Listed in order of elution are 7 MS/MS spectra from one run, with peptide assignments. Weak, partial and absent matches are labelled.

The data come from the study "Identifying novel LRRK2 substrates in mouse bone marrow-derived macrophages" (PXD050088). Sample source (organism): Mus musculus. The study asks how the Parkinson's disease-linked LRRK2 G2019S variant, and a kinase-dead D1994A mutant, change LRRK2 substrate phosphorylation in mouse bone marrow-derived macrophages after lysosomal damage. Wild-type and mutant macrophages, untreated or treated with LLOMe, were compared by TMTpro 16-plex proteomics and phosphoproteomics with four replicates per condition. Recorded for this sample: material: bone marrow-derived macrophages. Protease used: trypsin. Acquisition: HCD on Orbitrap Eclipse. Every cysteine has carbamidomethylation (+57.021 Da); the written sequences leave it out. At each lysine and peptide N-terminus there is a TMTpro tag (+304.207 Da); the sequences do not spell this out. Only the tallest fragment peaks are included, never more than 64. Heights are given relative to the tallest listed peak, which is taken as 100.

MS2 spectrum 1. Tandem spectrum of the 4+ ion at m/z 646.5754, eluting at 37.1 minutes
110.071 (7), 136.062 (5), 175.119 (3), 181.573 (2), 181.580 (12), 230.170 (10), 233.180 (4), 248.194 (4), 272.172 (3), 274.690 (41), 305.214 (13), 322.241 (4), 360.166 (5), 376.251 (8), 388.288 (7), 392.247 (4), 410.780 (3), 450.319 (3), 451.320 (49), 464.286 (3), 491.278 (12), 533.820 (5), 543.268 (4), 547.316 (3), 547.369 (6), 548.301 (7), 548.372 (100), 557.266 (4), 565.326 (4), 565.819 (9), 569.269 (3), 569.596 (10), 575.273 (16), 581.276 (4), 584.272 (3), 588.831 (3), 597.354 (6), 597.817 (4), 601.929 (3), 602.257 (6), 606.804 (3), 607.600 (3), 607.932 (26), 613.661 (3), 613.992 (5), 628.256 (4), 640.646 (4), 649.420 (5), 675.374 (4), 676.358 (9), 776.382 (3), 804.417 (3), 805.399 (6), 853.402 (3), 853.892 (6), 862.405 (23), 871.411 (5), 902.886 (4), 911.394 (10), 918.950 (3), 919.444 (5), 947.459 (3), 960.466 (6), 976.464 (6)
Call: AN[+0.9840]GQENGHVRS[+79.9663]NGDLTPK
ID confidence: probable
From protein: MARCKS-related protein (Marcksl1, P28667)
Protein positions: 26-43
Protein's organism: Mus musculus
Order not shown by the fragments: R10-G13
Annotated peaks: imm(H) = 110.07, y2^2 = 274.69, whole tag = 305.21, b1 = 376.25, y1 = 451.32, b2 = 491.28, b3 = 548.30, y2 = 548.37, b8^2 = 557.27, b13^3 = 569.60, b9^2 = 606.80, b14^3 = 607.93, y3 = 649.42, b4 = 676.36, b12-H3PO4^2 = 776.38, y11^2 = 804.42, b5 = 805.40, b14-H3PO4^2 = 862.41, b14-NH3^2 = 902.89, b14^2 = 911.39, b15-H3PO4^2 = 918.95, b6 = 919.44, b7 = 976.46

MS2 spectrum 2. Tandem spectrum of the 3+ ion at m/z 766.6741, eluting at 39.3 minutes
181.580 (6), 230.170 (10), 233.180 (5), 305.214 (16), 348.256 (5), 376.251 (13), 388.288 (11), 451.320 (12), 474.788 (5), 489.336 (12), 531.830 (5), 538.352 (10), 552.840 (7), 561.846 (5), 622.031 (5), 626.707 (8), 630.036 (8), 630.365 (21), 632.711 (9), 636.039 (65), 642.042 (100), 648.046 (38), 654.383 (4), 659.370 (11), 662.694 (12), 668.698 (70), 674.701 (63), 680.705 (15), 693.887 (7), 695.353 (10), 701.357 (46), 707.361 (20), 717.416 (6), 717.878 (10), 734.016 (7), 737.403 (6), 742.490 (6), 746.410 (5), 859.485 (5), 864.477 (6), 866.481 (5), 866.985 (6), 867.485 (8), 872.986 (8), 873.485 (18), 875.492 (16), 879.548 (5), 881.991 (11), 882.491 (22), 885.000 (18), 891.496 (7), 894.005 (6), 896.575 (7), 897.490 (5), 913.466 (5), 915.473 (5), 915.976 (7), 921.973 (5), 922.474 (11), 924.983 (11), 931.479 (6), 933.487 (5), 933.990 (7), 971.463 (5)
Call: ALPRHS[+79.9663]RS[+79.9663]GS[+79.9663]S[+79.9663]SK
ID confidence: possible
Annotated peaks: whole tag = 305.21, a1 = 348.26, b1 = 376.25, y1 = 451.32, b6-H3PO4^2 = 474.79, b2 = 489.34, y2 = 538.35, b7-H3PO4^2 = 552.84, prec-H3PO4^3 = 734.02, b4 = 742.49, b5 = 879.55

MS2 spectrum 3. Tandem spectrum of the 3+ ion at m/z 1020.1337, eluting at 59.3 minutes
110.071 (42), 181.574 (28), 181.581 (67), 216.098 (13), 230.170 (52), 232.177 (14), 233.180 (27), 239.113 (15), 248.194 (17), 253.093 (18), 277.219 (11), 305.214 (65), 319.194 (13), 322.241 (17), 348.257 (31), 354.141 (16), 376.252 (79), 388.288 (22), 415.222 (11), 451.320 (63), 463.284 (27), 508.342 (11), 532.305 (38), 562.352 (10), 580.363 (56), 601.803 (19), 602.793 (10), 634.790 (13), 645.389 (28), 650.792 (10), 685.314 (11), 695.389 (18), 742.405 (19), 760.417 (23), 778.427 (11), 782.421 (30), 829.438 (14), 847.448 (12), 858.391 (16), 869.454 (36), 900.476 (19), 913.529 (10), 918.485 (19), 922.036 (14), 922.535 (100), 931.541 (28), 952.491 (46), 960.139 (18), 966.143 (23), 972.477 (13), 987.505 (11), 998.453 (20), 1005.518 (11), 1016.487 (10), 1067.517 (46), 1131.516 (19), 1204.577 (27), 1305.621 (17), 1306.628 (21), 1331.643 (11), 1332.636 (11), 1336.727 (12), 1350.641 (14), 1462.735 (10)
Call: ASS[+79.9663]IDSASNTELQTHDM[+15.9949]SSDEK isolated at M+1
ID confidence: probable
From protein: Lipopolysaccharide-responsive and beige-like anchor protein (Lrba, Q9ESE1)
Protein positions: 998-1019
Protein's organism: Mus musculus
Order not shown by the fragments: S3-D5, S6-Q13
Annotated peaks: imm(H) = 110.07, NT internal = 216.10, TH internal = 239.11, HD internal = 253.09, whole tag = 305.21, a1 = 348.26, THD internal = 354.14, b1 = 376.25, y1 = 451.32, b2 = 463.28, b3-H3PO4 = 532.31, y2-H2O = 562.35, y2 = 580.36, y8-CH4SO^2 = 602.79, y8^2 = 634.79, b4-H3PO4 = 645.39, y9^2 = 685.31, y3 = 695.39, b5-H3PO4 = 760.42, y4 = 782.42, b6-H3PO4 = 847.45, b5 = 858.39, y5 = 869.45, b7-H3PO4 = 918.49, y6-CH4SO = 952.49, b7-H2O = 998.45, b8-H3PO4 = 1005.52, y6 = 1016.49, y7-CH4SO = 1067.52, y7 = 1131.52, y8-CH4SO = 1204.58, y9-CH4SO = 1305.62, y9-CH4SO+i = 1306.63, b12-H3PO4 = 1462.74

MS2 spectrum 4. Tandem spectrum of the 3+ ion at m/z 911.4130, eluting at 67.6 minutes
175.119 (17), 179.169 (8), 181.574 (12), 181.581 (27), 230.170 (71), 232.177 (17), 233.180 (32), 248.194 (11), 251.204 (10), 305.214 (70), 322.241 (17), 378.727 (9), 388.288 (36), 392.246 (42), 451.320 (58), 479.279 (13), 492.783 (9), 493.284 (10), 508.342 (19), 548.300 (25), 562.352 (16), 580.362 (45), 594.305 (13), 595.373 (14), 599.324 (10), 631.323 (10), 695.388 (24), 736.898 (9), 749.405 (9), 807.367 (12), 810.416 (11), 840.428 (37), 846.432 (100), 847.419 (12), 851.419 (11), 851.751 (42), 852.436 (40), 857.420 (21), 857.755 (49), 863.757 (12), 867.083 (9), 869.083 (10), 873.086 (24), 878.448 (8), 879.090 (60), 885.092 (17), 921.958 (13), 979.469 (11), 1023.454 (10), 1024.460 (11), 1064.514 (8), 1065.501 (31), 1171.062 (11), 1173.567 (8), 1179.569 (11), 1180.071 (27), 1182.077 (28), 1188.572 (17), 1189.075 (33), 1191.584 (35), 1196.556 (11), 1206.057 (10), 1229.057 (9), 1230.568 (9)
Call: SSDEENGPPSS[+79.9663]PDLDRIAASM[+15.9949]R isolated at M+1
ID confidence: unlikely
Also possible: SSDEENGPPSSPDLDRIAAS[+79.9663]M[+15.9949]R isolated at M+1 (unlikely); SSDEENGPPS[+79.9663]SPDLDRIAASM[+15.9949]R isolated at M+1 (unlikely)
Same sequence; the site is what is uncertain.
Annotated peaks (top candidate): y1 = 175.12, whole tag = 305.21, b1 = 392.25, b2 = 479.28, b3 = 594.31, b7 = 1023.45, b7+i = 1024.46

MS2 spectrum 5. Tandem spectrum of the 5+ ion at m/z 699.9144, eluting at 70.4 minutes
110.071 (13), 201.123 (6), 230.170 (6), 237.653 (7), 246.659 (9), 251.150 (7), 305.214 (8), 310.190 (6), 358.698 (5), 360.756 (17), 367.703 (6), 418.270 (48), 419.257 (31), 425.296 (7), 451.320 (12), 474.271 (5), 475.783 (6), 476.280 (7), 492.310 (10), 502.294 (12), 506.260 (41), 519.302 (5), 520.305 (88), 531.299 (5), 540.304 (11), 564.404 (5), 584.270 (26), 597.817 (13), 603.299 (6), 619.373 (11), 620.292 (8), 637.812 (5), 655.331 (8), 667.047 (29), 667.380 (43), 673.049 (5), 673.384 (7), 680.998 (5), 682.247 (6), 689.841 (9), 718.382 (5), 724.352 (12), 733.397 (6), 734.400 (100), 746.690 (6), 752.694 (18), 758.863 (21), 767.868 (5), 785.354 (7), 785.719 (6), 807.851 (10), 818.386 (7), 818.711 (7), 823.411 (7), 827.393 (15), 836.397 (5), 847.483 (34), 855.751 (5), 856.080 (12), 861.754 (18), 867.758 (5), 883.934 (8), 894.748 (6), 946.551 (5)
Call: NTVDLVNTHHLHS[+79.9663]S[+79.9663]S[+79.9663]DDEDDRLK
ID confidence: probable
From protein: Serine/threonine-protein phosphatase 6 regulatory subunit 1 (Ppp6r1, Q7TSI3)
Protein positions: 517-539
Protein's organism: Mus musculus
Order not shown by the fragments: N7-H10, L11-S15
Annotated peaks: imm(H) = 110.07, TV internal = 201.12, HL internal = 251.15, whole tag = 305.21, y3^2 = 360.76, y4^2 = 418.27, b1 = 419.26, y1 = 451.32, y5^2 = 475.78, y5^2+i = 476.28, a2 = 492.31, b2-H2O = 502.29, b2 = 520.31, y6-H2O^2 = 531.30, y6^2 = 540.30, y2 = 564.40, y7^2 = 597.82, b3 = 619.37, y8^2 = 655.33, y9-H3PO4^2 = 689.84, b10^2 = 718.38, b4 = 734.40, b5 = 847.48, b6 = 946.55

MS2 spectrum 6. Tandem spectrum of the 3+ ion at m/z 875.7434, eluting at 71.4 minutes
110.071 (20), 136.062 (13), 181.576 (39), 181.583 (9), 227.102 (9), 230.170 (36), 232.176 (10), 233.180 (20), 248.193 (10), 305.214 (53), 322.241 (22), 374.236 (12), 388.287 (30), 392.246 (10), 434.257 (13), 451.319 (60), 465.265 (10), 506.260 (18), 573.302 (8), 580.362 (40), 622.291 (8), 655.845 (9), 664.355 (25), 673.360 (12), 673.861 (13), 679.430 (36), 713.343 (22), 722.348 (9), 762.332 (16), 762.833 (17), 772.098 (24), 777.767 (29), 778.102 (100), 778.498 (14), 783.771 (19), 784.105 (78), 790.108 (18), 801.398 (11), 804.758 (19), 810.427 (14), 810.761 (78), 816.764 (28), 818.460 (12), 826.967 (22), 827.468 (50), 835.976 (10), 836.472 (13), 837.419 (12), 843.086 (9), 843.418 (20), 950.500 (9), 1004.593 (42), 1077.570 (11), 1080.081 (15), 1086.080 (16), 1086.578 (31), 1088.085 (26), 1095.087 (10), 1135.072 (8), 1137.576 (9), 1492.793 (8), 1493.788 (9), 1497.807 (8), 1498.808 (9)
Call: SSRRSS[+79.9663]S[+79.9663]ELS[+79.9663]PEVVEK
ID confidence: unlikely
Also possible: SS[+79.9663]RRSSS[+79.9663]ELS[+79.9663]PEVVEK (unlikely); SSRRS[+79.9663]S[+79.9663]SELS[+79.9663]PEVVEK (unlikely); SSRRS[+79.9663]SS[+79.9663]ELS[+79.9663]PEVVEK (unlikely)
Same sequence; the site is what is uncertain.
Annotated peaks (top candidate): whole tag = 305.21, b1 = 392.25, y1 = 451.32, y2 = 580.36, b8-H3PO4^2 = 622.29, y3 = 679.43, b10-H3PO4^2 = 762.33, b10-H3PO4^2+i = 762.83, y4 = 778.50, prec-H3PO4^3 = 843.09, prec-H3PO4^3+i = 843.42, y6 = 1004.59

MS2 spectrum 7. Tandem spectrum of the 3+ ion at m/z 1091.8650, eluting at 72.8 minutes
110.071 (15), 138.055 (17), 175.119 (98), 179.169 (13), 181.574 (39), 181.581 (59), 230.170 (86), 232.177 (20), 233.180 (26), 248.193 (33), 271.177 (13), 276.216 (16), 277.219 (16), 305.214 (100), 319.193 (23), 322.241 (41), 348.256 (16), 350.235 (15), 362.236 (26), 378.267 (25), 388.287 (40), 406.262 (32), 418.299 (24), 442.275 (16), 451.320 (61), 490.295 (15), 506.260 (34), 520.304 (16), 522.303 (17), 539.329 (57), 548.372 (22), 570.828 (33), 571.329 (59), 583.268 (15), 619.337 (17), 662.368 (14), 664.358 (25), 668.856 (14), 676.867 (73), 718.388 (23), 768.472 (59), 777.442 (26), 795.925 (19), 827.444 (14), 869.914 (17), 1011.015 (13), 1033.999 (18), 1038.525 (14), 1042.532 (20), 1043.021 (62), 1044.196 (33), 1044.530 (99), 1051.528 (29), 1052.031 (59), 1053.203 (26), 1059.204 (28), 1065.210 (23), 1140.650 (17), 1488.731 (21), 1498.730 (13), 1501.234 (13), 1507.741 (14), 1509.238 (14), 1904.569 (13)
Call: TNSGIS[+79.9663]SASGGSTEPTTPDSERPAQALLR isolated at M+2
ID confidence: possible
Also possible: TNSGISSASGGSTEPTT[+79.9663]PDSERPAQALLR isolated at M+2 (unlikely); TNSGISS[+79.9663]ASGGSTEPTTPDSERPAQALLR isolated at M+2 (unlikely)
Same sequence; the site is what is uncertain.
From protein: Ral GTPase-activating protein subunit beta (Ralgapb, Q8BQZ4)
Protein positions: 708-736
Protein's organism: Mus musculus
Annotated peaks (top candidate): y1 = 175.12, y2-NH3 = 271.18, whole tag = 305.21, a1 = 378.27, b1 = 406.26, b2 = 520.30, y10^2 = 570.83, y10^2+i = 571.33, y11-H2O^2 = 619.34, b4 = 664.36, y12^2 = 676.87, y13-H2O^2 = 718.39, y7 = 768.47, b5 = 777.44, y10 = 1140.65